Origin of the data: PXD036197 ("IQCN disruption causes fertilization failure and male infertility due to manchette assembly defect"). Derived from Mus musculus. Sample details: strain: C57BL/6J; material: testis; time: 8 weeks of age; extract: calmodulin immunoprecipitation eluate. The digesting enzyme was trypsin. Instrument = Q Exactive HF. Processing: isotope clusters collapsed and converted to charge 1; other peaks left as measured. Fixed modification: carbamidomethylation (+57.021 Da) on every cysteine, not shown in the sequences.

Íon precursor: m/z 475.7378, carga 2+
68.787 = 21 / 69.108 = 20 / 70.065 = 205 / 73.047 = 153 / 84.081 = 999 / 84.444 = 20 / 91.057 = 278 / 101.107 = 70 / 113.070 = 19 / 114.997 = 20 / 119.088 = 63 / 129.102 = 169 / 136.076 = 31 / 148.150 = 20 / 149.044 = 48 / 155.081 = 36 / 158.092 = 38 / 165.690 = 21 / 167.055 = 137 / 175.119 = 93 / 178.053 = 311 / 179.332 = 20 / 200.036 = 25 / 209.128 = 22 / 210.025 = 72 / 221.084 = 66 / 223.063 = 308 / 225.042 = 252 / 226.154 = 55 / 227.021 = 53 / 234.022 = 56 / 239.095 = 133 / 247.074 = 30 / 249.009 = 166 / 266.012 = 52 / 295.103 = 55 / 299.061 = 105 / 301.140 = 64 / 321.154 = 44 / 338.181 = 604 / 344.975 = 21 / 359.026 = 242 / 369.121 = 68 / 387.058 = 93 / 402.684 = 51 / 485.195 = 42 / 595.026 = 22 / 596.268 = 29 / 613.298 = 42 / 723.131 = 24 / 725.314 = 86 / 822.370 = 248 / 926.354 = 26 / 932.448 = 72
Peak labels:
175.119,y(1) +R
338.181,y(2) +Y
725.314,y(6)
822.370,y(7) +P
226.154,b(2) +KP
613.298,b(6)
158.092,y(1)-NH3
321.154,y(2)-NH3
402.684,y(7)-H2O^2
209.128,b(2)-NH3
596.268,b(6)-NH3
101.107,a(1)
485.195,int(PGTND)
70.065,immonium P
84.081,immonium K-NH3
136.076,immonium Y
Possible identities:
1) KPGTNDYR 0.95
Elemental formula: C40H63N13O14 | Calculated mass: 949.4617 Da | Bonds covered: 4 of 7 | Neutral mass: 949.461 Da | Order not fixed by the main ion series: G3-D6